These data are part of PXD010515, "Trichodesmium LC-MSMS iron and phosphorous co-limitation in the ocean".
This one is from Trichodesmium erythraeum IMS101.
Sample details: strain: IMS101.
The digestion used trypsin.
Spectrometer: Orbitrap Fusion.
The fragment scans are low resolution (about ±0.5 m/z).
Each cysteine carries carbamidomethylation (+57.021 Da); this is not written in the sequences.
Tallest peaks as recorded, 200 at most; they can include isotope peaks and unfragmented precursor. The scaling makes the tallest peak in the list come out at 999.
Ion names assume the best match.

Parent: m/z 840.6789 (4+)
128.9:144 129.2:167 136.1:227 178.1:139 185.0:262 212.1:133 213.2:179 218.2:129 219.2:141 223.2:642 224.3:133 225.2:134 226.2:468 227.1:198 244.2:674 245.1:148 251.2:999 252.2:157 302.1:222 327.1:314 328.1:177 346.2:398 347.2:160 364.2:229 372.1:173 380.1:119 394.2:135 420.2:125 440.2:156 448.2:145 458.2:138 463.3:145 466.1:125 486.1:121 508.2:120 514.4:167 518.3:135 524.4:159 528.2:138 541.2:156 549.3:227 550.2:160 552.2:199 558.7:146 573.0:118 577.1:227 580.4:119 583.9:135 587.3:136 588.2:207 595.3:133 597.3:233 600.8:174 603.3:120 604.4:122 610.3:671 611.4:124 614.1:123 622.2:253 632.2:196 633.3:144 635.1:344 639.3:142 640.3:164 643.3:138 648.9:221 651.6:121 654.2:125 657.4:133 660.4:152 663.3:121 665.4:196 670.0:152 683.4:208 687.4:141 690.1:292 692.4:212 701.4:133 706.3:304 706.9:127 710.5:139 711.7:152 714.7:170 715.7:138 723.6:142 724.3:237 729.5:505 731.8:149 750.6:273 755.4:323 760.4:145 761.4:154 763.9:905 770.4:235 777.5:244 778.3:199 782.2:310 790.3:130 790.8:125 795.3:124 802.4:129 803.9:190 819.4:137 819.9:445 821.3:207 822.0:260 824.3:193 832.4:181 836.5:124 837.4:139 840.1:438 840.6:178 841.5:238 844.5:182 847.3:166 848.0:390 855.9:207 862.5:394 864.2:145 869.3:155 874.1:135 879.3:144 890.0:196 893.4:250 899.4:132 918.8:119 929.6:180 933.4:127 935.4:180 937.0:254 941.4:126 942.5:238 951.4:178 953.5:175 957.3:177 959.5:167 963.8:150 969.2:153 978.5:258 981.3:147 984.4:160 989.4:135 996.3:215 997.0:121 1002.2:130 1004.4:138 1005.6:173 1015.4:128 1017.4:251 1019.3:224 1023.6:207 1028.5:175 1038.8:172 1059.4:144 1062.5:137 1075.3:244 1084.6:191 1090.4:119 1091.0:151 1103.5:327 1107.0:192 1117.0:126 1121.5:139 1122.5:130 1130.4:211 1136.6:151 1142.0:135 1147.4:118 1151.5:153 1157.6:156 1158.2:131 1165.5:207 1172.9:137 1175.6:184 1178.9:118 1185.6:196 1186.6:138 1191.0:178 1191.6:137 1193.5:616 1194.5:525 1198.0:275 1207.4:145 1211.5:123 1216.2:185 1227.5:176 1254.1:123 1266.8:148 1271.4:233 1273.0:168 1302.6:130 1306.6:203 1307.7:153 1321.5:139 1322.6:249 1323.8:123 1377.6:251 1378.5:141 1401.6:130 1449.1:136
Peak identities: 244.2 y2, 683.4 y6, 1193.5 y10, 1321.5 y11, 959.5 y16^2, 251.2 b2, 364.2 b3, 463.3 b4, 610.3 b5, 989.4 b8, 226.2 y2-18, 346.2 b3-18, 223.2 a2, 755.4 b6-18 or b20^3, 136.1 imm Y, 611.4 b5 iso1, 1194.5 y10 iso1
Candidate: HLIVFYTDASAHSLEKEPKPSYYPNDIPK
Probability correct: 99%
Could also be: -
Formula: C156H231N37O46; Calculated monoisotopic mass: 3358.6874 Da; Bond coverage: 10 of 28; From protein: VWFA domain-containing protein (Tery_3508, Q10YS6); Residues: 136-164; Precursor neutral mass: 3358.686 Da; Order taken from the database: H1-L2, Y6-D8, A9-S13, L14-P18, P20-Y23, P24-I27, P28-K29